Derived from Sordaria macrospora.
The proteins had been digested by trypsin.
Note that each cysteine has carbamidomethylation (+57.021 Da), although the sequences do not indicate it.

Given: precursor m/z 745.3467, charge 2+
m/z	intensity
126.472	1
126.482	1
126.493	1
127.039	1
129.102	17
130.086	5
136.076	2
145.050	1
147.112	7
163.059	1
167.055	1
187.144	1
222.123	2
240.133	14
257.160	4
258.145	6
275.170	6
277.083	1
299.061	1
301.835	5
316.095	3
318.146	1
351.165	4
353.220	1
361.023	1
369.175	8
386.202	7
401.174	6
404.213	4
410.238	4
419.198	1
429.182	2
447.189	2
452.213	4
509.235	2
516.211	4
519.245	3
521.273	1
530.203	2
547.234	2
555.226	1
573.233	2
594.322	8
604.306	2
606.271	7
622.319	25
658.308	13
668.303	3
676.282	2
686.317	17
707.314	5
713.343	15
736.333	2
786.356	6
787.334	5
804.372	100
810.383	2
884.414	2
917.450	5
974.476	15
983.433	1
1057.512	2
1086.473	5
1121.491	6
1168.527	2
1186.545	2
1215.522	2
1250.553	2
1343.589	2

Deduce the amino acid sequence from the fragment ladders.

For precursor m/z 745.3467 and charge 2+: neutral mass 1488.679 Da.

Reading the y ions from the C-terminus, with water plus a proton (19.018) as the start:
y1 147.112: +128.094 = K
y2 275.170: +128.058 = Q
y3 404.213: +129.043 = E
y4 519.245: +115.032 = D
y5 606.271: +87.026 = S
y6 707.314: +101.043 = T
y7 804.372: +97.058 = P
y8 917.450: +113.078 = L/I
y9 974.476: +57.026 = G
y11 1250.553: +276.077 = a gap (could be E + M(+15.99), in either order)
From the last y ion up to MH+: 239.13 = a stretch of undetermined residues

With a proton (1.007) as the starting point, the b ladder from the N-terminus reads:
b? 240.133: +239.126 = a stretch of undetermined residues
b? 369.175: +129.042 = E
b? 516.211: +147.036 = M(+15.99)
b? 573.233: +57.022 = G
b? 686.317: +113.084 = L/I
b? 884.414: +198.097 = a gap (could be P + T, in either order)
b? 1086.473: +202.059 = a gap (could be A + M, or D + S, in either order)
b? 1215.522: +129.049 = E
What is left from the last b ion to MH+ less water: 256.15 = a gap (could be K + Q, in either order)

Reading, N- to C-terminus: [gap 239.126]EM(ox)GLPTSDEQK (unresolved stretches are given as masses). Read L as L or I.

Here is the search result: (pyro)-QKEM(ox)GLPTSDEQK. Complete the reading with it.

The gap of 239.126 is (pyro)-QK, calculated 239.127.
Peptide mass: 1488.677 Da (calculated).

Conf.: 0.99
Peak labels: y1-18 (129.102), y1-17 (130.086), y1 (147.112), b2-18 (222.123), b2 (240.133), y2-18 (257.160), y2-17 (258.145), y2 (275.170), int EM(ox) (277.083), int M(ox)GL (318.146), b3-18 (351.165), b3 (369.175), y3-18 (386.202), y3 (404.213), int EM(ox)GL (447.189), b4-64 (452.213), b5-64 (509.235), b4 (516.211), y4 (519.245), b5-18 (555.226), b5 (573.233), y5 (606.271), b6-64 (622.319), b6-18 (668.303), b6 (686.317), y6 (707.314), precursor-64(2+) (713.343), precursor-18(2+) (736.333), y7-18 (786.356), y7 (804.372), b8 (884.414), y8 (917.450), y9 (974.476), y10-64 (1057.512), b10 (1086.473), b11 (1215.522), y11 (1250.553)